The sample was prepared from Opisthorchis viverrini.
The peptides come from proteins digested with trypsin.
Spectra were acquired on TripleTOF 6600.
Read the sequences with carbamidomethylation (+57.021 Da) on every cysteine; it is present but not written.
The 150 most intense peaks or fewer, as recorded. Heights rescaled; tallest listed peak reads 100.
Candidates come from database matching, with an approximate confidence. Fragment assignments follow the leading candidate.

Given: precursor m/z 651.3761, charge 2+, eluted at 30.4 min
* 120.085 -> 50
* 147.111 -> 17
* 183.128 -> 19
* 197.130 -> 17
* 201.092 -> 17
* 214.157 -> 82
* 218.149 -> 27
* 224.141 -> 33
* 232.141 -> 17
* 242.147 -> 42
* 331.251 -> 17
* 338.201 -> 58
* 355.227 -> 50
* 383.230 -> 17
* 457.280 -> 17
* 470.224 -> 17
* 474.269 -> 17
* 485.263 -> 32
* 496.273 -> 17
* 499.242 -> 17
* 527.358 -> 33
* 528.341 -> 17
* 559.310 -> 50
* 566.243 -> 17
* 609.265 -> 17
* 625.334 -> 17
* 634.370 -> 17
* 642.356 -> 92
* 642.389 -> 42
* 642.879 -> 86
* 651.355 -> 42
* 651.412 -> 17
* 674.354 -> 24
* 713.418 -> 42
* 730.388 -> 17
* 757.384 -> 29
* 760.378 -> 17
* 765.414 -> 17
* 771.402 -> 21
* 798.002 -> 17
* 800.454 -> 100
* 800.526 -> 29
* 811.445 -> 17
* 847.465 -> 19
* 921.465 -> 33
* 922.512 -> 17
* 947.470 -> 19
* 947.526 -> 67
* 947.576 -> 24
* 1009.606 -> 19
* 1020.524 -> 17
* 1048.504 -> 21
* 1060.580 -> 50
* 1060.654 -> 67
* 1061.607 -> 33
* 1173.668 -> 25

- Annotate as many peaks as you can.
  147.11,y1
218.15,y2
527.36,y5
642.39,y6
713.42,y7
800.45,y8
947.53,y9
474.27,y9++
1060.58,y10
1173.67,y11
242.15,b2
355.23,b3
625.33,y6-NH3
224.14,b2-H2O
338.20,b3-NH3
485.26,b4-NH3
757.38,b7-H2O
214.16,a2
642.36,precursor-H2O++
642.88,precursor-NH3++
197.13,int. PV

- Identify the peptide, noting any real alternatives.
  QLLFSADPVLAK
P(correct): 0.99

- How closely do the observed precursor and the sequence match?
  The calculated m/z comes out at 651.3768, for an error of -1.1 ppm.